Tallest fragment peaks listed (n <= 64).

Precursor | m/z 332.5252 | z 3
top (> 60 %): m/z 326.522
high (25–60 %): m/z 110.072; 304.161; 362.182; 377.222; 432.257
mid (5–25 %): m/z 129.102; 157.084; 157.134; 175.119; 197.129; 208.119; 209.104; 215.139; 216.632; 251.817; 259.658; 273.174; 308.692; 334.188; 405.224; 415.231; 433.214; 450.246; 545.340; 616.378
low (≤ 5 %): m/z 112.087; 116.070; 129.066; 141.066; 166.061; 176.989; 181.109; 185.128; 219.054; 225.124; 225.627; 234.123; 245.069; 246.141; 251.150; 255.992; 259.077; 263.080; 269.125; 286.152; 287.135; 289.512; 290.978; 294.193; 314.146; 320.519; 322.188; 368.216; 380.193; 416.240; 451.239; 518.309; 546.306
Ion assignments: H immonium = 110.072, R-NH3 immonium = 112.087, int. AI-CO = 157.134, y1 = 175.119, int. HA-CO = 181.109, int. AI = 185.128, y3-NH3^2 = 208.119, int. HA = 209.104, a2 = 215.139, y3^2 = 216.632, b2-H2O = 225.124, int. LH = 251.150, y6^3 = 251.817, y4^2 = 273.174, y2-H2O = 286.152, y2-NH3 = 287.135, y7^3 = 289.512, y2 = 304.161, y5^2 = 308.692, int. LHA = 322.188, precursor-H2O^3 = 326.522, b3-H2O = 362.182, y6-H2O^2 = 368.216, y6^2 = 377.222, b3 = 380.193, y3-NH3 = 415.231, y3 = 432.257, y4 = 545.340, b5-H2O = 546.306, y5 = 616.378
Ranking:
- ELHAIKER, probability 99%
Elemental formula: C43H74N14O13; Monoisotopic mass: 994.5560 Da; Error: -2.2 ppm; Bond coverage: 7 of 7; Organism: Homo sapiens; Observed mass: 994.554 Da

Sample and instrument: The sample derives from Homo sapiens. Enzymatic digestion was performed using trypsin. Fragmentation by HCD.